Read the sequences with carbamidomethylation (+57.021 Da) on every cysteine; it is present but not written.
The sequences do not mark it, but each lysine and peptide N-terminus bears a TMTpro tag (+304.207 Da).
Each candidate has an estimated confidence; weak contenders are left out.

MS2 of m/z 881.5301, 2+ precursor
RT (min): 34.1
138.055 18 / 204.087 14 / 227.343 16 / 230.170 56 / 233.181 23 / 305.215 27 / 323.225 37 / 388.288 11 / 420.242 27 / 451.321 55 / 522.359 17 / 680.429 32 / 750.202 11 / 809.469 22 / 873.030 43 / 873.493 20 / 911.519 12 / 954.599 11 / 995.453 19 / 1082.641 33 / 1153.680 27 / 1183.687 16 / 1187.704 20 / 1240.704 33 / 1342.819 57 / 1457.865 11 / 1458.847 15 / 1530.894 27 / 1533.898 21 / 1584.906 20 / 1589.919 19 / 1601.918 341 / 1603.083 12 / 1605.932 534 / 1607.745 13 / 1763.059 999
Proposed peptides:
- DKTEASAK (90%)
Mods: only the fixed ones
Monoisotopic mass: 1761.0454 Da
Error: +0.1 ppm
Bonds covered: 6 of 7
Observed mass: 1761.046 Da
Stretches of unproven order: K2-T3
Peak assignments: 451.321 -> y1, 522.359 -> y2, 680.429 -> y4, 809.469 -> y5, 1342.819 -> y7, 420.242 -> b1, 1082.641 -> b4, 1153.680 -> b5, 1240.704 -> b6, 305.215 -> whole tag

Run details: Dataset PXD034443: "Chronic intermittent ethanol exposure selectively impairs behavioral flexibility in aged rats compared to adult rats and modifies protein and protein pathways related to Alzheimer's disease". Sample from Rattus norvegicus. Recorded for this sample: material: hippocampus; time: young adult (8 weeks old at start); tmt mix: ethanol gavage and water gavage rats; fraction: 4. Digest: trypsin. The instrument was Q Exactive HF.